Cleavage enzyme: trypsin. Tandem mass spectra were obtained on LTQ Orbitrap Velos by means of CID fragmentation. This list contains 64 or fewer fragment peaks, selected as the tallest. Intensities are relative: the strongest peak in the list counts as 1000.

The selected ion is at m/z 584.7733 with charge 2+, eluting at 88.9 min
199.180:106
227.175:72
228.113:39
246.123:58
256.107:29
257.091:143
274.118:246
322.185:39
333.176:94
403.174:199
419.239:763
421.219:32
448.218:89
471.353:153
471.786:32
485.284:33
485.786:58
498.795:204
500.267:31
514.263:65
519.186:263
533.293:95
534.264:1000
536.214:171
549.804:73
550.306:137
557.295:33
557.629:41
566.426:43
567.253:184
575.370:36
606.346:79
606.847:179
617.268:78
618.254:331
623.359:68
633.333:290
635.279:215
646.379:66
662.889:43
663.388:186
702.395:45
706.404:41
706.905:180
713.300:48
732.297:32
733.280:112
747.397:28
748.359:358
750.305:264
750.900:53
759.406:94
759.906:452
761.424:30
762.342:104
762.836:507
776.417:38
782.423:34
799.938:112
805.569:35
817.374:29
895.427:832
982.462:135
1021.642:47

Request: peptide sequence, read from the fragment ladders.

The 2+ precursor at m/z 584.7733 corresponds to a neutral mass of 1167.532 Da.

y ions, from the C-terminus, starting at water plus a proton (19.018):
y2 322.185: +303.167 = a mass that would fit F + R
y3 419.239: +97.054 = P
y4 534.264: +115.025 = D
y5 633.333: +99.069 = V
y6 748.359: +115.026 = D
y7 895.427: +147.068 = F
y8 982.462: +87.035 = S
What remains between the final y ion and the whole peptide (MH+)? 186.08 = W

The b series goes from the N-terminus, and its starting value is a proton (1.007):
b2 274.118: +273.111 = a mass that would fit S + W
b4 536.214: +262.096 = a mass that would fit D + F, or M + M
b5 635.279: +99.065 = V
b6 750.305: +115.026 = D
Subtract the last b ion from the whole peptide (MH+, less water): 400.22 = a gap that this step does not resolve

From these steps alone: WSFDVDP<gap 303.167>.

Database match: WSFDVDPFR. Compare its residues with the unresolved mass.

303.167 = FR (calculated 303.170)
Calculated mass 1167.535 Da; observed 1167.532 Da.

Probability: 0.99
Fragment assignments: 322.185 y2 | 419.239 y3 | 534.264 y4 | 633.333 y5 | 748.359 y6 | 895.427 y7 | 448.218 y7++ | 982.462 y8 | 274.118 b2 | 536.214 b4 | 635.279 b5 | 750.305 b6 | 256.107 b2-H2O | 403.174 b3-H2O | 617.268 b5-H2O | 732.297 b6-H2O | 246.123 a2